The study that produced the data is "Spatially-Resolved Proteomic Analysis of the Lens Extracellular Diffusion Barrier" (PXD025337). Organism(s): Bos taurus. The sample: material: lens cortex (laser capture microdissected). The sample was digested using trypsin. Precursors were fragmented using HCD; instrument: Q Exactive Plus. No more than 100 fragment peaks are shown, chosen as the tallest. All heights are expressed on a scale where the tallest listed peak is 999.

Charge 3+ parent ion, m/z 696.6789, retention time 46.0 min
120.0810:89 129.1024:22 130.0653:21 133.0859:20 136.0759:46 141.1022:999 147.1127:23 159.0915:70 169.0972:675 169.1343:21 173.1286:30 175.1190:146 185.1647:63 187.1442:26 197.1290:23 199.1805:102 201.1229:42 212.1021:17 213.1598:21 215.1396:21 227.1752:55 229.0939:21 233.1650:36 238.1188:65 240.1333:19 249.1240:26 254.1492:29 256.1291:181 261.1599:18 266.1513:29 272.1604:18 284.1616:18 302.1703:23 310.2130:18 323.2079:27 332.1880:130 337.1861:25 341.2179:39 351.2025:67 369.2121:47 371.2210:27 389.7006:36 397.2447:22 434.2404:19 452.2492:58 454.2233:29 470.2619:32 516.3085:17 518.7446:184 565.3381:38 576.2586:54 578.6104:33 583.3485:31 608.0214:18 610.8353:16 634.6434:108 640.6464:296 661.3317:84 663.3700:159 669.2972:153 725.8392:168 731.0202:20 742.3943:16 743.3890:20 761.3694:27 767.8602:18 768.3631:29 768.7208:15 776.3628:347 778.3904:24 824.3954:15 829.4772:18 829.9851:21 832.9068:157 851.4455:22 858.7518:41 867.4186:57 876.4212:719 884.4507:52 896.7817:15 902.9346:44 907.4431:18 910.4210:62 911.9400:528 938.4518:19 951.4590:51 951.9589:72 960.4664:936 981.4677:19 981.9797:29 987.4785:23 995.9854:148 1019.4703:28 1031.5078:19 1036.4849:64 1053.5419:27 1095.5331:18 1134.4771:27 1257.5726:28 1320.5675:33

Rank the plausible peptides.
PAPASLTLWDEEDFQGRR
Confidence: very high, 99%

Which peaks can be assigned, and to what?
120.0810 (immonium F); 141.1022 (a2); 159.0915 (immonium W); 169.0972 (b2); 173.1286 (int. SL-CO); 175.1190 (y1); 187.1442 (int. LT-CO); 197.1290 (int. LT-H2O); 201.1229 (int. SL); 215.1396 (int. LT); 238.1188 (int. PAS-H2O); 240.1333 (int. APA); 254.1492 (int. ASL-H2O); 256.1291 (int. PAS); 266.1513 (b3); 272.1604 (int. ASL); 284.1616 (int. SLT-H2O); 302.1703 (int. SLT); 332.1880 (y5++); 337.1861 (b4); 369.2121 (int. PASL); 389.7006 (y6++); 454.2233 (y7++); 470.2619 (int. PASLT); 518.7446 (y8++); 576.2586 (y9++); 583.3485 (int. PASLTL); 640.6464 (y16+++); 663.3700 (y5); 669.2972 (y10++); 725.8392 (y11++); 761.3694 (y6-NH3); 776.3628 (y12++); 778.3904 (y6); 824.3954 (y13-NH3++); 832.9068 (y13++); 867.4186 (y14-H2O++); 876.4212 (y14++); 902.9346 (y15-H2O++); 907.4431 (y7); 911.9400 (y15++); 951.4590 (y16-H2O++); 951.9589 (y16-NH3++); 960.4664 (y16++); 987.4785 (y17-NH3++); 995.9854 (y17++); 1036.4849 (y8); 1134.4771 (y9-NH3); 1320.5675 (y10-NH3)